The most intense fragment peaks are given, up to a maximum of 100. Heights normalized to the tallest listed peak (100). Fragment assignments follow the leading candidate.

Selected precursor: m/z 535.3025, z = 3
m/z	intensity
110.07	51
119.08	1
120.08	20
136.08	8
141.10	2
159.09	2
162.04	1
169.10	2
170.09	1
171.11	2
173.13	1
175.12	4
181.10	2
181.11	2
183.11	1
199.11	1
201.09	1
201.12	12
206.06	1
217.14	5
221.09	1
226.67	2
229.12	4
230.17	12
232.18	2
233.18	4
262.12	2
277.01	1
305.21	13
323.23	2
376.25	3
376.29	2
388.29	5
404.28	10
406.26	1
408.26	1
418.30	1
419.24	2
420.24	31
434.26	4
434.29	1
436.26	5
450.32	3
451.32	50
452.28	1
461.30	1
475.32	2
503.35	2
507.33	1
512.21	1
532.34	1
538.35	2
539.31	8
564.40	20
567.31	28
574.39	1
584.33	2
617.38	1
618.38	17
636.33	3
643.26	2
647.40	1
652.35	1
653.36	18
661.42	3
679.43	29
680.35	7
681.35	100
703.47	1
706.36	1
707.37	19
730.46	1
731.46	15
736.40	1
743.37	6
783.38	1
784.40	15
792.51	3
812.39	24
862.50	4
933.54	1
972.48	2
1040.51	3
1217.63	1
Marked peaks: 451.32 = y1, 564.40 = y2, 679.43 = y3, 792.51 = y4, 420.24 = b1, 567.31 = b2, 681.35 = b3, 812.39 = b4, 1040.51 = b6, 434.29 = y1-NH3, 661.42 = y3-H2O, 539.31 = a2, 653.36 = a3, 784.40 = a4, 201.12 = int(ID-CO), 229.12 = int(ID), 262.12 = int(FN), 120.08 = imm F, 305.21 = intact tag
Best match: [+304.2071]-DFNMIDLK[+304.2071] (prob. 0.99)
Mods: a TMTpro tag on the N-terminus and a TMTpro tag on K8; Formula: C60[13C]14H120N12[15N]4O20S; Calculated monoisotopic mass: 1602.8937 Da; Explained intensity: 60%; Bonds covered: 7 of 7; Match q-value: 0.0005; Taxon: Homo sapiens

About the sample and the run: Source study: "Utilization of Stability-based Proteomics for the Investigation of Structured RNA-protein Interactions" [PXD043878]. Material from Homo sapiens was analysed. Conditions of this sample: strain: LNCaP; material: nuclear lysate. Proteolysis: trypsin. Acquisition details: instrument Orbitrap Exploris 480, fragmentation HCD.